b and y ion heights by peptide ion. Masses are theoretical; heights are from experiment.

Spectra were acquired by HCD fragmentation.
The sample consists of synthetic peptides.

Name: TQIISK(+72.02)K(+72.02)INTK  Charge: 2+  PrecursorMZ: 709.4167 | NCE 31
- 147.113 [8] (y1)
- 230.114 [100] (b2)
- 248.160 [6] (y2)
- 343.198 [38] (b3)
- 362.203 [10] (y3)
- 456.282 [4] (b4)
- 472.277 [1] (b7(2+))
- 475.287 [12] (y4)
- 481.779 [1] (y7(2+))
- 538.322 [1] (y8(2+))
- 543.314 [1] (b5)
- 594.864 [1] (y9(2+))
- 636.364 [1] (b10(2+))
- 675.404 [10] (y5)
- 743.430 [1] (b6)
- 875.520 [7] (y6)
- 943.546 [1] (b7)
- 962.552 [32] (y7)
- 1075.636 [29] (y8)
- 1188.720 [23] (y9)

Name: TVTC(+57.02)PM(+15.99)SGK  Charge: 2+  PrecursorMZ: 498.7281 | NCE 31
- 147.113 [12] (y1)
- 201.123 [69] (b2)
- 204.134 [8] (y2)
- 268.131 [2] (y5(2+))
- 291.166 [10] (y3)
- 302.171 [6] (b3)
- 535.254 [100] (y5)

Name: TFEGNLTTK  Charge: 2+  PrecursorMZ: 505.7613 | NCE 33
- 147.113 [11] (y1)
- 248.160 [13] (y2)
- 249.123 [34] (b2)
- 349.208 [23] (y3)
- 455.237 [2] (y8(2+))
- 462.292 [7] (y4)
- 576.335 [4] (y5)
- 633.357 [48] (y6)
- 762.399 [100] (y7)
- 909.468 [13] (y8)

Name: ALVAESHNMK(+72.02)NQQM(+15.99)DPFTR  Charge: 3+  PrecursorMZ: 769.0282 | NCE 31
- 175.119 [33] (y1)
- 185.128 [60] (b2)
- 276.167 [6] (y2)
- 284.197 [19] (b3)
- 355.234 [1] (b4)
- 520.288 [100] (y4)
- 577.287 [3] (b10(2+))
- 635.315 [26] (y5)
- 698.338 [7] (b12(2+))
- 708.367 [5] (b7)
- 742.337 [16] (y11(2+))
- 762.367 [5] (b13(2+))
- 782.350 [32] (y6)
- 799.359 [5] (y12(2+))
- 822.410 [5] (b8)
- 867.888 [4] (y13(2+))
- 893.398 [5] (b15(2+))
- 910.409 [9] (y7)
- 911.404 [8] (y14(2+))
- 953.451 [19] (b9)
- 975.925 [6] (y15(2+))
- 1011.444 [5] (y16(2+))
- 1038.467 [1] (y8)
- 1060.978 [22] (y17(2+))
- 1152.510 [10] (y9)
- 1153.567 [22] (b10)
- 1267.610 [1] (b11)
- 1395.669 [1] (b12)